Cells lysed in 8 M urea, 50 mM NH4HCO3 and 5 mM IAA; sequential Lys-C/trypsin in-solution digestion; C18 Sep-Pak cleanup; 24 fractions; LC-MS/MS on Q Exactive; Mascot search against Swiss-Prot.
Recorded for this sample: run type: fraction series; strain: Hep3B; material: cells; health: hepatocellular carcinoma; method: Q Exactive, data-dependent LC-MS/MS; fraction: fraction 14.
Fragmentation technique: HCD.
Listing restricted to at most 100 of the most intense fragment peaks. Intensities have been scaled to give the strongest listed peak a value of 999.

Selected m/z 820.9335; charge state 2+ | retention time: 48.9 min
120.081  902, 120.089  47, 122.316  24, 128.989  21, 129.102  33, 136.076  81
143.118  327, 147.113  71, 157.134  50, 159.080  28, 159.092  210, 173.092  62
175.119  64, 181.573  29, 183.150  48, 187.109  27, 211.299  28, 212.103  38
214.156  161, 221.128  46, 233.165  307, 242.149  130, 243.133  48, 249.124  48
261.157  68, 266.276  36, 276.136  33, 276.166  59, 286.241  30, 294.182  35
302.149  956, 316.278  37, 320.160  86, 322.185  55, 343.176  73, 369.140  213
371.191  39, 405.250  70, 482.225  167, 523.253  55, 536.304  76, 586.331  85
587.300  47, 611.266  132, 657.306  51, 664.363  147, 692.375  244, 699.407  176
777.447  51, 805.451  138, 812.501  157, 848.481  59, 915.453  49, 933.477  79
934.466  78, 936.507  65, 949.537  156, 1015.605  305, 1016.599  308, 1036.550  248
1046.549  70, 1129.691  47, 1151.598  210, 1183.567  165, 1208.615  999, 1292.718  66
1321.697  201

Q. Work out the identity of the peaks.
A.
y1 +K	147.113
y2 +F	294.182
y4 +EL	536.304
y5 +Q	664.363
y6 +I	777.447
y7 +A	848.481
y8 +T	949.537
y9 +S	1036.550
y10 +N(deam)	1151.598
y11 +G	1208.615
y12 +I	1321.697
b2 +AT	173.092
b3 +F	320.160
y1-H2O	129.102
b3-H2O	302.149
int(IQ-CO)	214.156
int(TF-CO)	221.128
int(FI-CO)	233.165
int(IQ)	242.149
int(EL)	243.133
int(TF)	249.124
int(FI)	261.157
int(IQE)	371.191
Imm-F	120.081

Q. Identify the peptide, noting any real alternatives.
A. ATFIGN(deam)STAIQELFK
Certainty: 99%